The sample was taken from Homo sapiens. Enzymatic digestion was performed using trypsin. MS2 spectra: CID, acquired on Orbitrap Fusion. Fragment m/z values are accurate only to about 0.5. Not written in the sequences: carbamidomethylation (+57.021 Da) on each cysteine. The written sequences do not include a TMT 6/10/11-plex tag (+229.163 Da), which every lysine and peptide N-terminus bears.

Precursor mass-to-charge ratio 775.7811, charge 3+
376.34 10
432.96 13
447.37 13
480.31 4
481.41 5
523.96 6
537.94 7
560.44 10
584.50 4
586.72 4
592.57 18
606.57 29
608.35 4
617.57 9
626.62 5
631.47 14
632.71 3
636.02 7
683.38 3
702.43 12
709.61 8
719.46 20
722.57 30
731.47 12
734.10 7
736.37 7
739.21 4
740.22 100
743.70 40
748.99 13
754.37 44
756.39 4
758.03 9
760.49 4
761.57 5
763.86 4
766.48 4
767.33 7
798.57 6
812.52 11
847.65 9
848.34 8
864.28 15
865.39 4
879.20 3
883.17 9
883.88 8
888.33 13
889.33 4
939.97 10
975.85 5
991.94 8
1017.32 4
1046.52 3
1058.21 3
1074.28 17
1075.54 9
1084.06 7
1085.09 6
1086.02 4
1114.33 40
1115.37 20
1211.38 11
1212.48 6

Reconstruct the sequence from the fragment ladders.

Neutral precursor mass: 2324.321 Da, from m/z 775.7811 at charge 3+.

y ions in order from the C-terminus, measured from water plus a proton (19.018):
y1 376.34: +357.32 = K(+229.16)
y2 447.37: +71.03 = A
y3 560.44: +113.07 = L/I
y4 631.47: +71.03 = A
y5 702.43: +70.96 = A
y6 888.33: +185.90 = W
y8 1114.33: +226.00 = a gap consistent with E + P, or L/I + L/I
Gap from the last y ion to MH+: 1211.00 = a gap that this step does not resolve

The b series is read from the N-terminus and starts from a proton (1.007):
b2 480.31: +479.30 = a gap consistent with H + L/I, or S + Y, after taking off the terminal +229.16
b3 608.35: +128.04 = Q
b4 736.37: +128.02 = Q
b5 864.28: +127.91 = Q
b7 1074.28: +210.00 = a gap consistent with L/I + P
b8 1211.38: +137.10 = H

That gives <479.30>QQQ<210.00>H<226.00>WAALAK; these steps do not settle the rest. Each L may be isoleucine.

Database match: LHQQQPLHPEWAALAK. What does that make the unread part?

479.30 = [TMT6plex]-LH (calculated 479.306)
210.00 = PL (calculated 210.137)
226.00 = PE (calculated 226.095)
Peptide mass: 2324.316 Da (calculated).

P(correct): 0.99
Marked peaks: 1114.33 = y8+, 606.57 = b8++, 719.46 = b10++, 1115.37 = y8+ 13C, 1074.28 = b7+, 864.28 = b5+, 631.47 = y4+, 447.37 = y2+, 432.96 = b5++, 888.33 = y6+, 702.43 = y5+, 731.47 = y11++, 1211.38 = b8+, 812.52 = b11++, 560.44 = y3+, 939.97 = b14++, 376.34 = y1+, 883.17 = b13++, 991.94 = y15++, 736.37 = b4+, 1212.48 = b8+ 13C, 865.39 = b5+ 13C, 480.31 = b2+, 889.33 = y6+ 13C, 608.35 = b3+